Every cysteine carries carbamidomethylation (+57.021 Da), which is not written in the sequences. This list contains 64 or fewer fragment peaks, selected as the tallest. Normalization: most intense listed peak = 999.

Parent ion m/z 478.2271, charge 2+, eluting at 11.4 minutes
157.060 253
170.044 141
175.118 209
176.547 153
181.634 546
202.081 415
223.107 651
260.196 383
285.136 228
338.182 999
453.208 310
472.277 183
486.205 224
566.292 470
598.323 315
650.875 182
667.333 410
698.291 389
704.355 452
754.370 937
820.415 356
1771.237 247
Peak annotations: y1 (175.12) | b2 (202.08) | y2 (338.18) | y3 (453.21) | y4 (566.29) | y5 (667.33) | y6 (754.37)
Call: SNSTIDYR
ID confidence: 0.99
Precursor mass error: -1.1 ppm | Intensity explained: 44% | Protein's organism: Saccharomyces cerevisiae | Neutral mass: 954.440 Da

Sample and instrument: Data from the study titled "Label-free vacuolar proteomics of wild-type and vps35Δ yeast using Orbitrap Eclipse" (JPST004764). The sample derives from Saccharomyces cerevisiae. Sample details: strain: BY4741; material: isolated vacuoles; genotype: wild type; time: stationary phase. Cleaved with trypsin. Fragmentation: HCD; instrument: Orbitrap Eclipse.